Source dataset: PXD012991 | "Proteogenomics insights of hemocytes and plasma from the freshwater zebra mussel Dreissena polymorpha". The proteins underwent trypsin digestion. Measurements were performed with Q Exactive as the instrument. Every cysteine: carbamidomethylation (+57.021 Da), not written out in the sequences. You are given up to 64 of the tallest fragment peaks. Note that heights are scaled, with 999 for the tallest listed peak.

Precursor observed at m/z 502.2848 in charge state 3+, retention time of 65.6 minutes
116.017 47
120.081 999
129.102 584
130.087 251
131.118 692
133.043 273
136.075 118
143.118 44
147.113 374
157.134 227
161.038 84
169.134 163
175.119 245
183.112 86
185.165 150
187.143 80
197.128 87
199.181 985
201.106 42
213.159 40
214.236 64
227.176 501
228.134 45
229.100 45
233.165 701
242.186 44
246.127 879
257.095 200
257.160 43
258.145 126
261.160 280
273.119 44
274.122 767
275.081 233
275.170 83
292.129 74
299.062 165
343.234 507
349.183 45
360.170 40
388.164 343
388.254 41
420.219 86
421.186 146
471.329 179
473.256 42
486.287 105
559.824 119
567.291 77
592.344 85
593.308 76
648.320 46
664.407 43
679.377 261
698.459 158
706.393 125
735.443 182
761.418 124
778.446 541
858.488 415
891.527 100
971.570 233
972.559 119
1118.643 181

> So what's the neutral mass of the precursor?
1503.833 Da, the result of (m/z minus 1.00728) times 3.

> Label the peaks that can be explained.
147.11 = y1, 343.23 = y3, 471.33 = y4, 698.46 = y6, 858.49 = y7, 971.57 = y8, 486.29 = y8²⁺, 1118.64 = y9, 559.82 = y9²⁺, 274.12 = b2, 129.10 = y1-H2O, 130.09 = y1-NH3, 246.13 = a2, 388.16 = internal LCN, 120.08 = immonium F, 133.04 = immonium C(cam)

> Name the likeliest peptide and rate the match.
LCIFLCNLKPVK
Certainty: very high

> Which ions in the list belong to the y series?
y1, y3, y4, y6, y7, y8 and y9.

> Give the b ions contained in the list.
b2.

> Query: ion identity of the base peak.
mz=120.081; ion=immonium F; description=the immonium ion of phenylalanine